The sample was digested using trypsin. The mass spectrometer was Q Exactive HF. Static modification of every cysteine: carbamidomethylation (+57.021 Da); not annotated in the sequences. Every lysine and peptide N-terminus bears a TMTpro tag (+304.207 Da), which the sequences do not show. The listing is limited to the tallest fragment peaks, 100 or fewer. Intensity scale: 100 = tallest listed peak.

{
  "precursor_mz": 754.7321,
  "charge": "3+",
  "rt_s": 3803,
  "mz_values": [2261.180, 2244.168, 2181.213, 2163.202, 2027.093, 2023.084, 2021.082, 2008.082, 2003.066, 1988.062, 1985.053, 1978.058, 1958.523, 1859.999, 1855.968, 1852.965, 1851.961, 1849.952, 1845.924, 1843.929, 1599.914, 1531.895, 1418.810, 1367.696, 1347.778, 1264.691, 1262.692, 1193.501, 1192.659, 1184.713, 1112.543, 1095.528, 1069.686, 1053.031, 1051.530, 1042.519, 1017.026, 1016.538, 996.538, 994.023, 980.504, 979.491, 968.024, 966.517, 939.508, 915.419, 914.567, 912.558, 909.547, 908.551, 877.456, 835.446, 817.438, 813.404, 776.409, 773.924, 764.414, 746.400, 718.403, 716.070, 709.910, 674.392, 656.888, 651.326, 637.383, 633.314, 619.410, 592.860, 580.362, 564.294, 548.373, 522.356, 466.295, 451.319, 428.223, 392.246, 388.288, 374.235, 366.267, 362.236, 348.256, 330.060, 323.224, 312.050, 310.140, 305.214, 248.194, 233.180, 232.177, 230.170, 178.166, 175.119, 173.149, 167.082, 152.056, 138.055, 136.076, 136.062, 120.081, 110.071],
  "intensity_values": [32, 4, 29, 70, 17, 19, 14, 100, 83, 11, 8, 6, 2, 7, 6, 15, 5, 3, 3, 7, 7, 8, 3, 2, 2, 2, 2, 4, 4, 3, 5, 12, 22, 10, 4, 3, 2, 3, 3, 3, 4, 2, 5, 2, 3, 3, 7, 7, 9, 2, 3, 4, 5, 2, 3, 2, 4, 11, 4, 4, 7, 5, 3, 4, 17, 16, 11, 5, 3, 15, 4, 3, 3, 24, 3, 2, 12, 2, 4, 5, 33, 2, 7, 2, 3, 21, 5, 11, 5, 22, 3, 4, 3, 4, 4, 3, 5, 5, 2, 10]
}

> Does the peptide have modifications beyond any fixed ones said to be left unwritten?
Yep: phosphorylation on S4.

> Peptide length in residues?
Length: 12 residues.

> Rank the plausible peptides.
GSDS[Phospho]IAYDKGEK
Estimated confidence: 99%

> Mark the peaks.
Imm-Y at 136.076, intact tag at 305.214, b1+ at 362.236, y1+ at 451.319, b3+ at 564.294, y2+ at 580.362, y5++ at 592.860, b4-H3PO4+ at 633.314, y3+ at 637.383, y6++ at 674.392, y7++ at 709.910, b5-H3PO4+ at 746.400, b9-H3PO4++ at 764.414, b9++ at 813.404, b6-H3PO4+ at 817.438, b6+ at 915.419, b7-H3PO4+ at 980.504, y4+ at 1069.686, b8-H3PO4+ at 1095.528, y5+ at 1184.713, b8+ at 1193.501, y6+ at 1347.778, y7+ at 1418.810, y8+ at 1531.895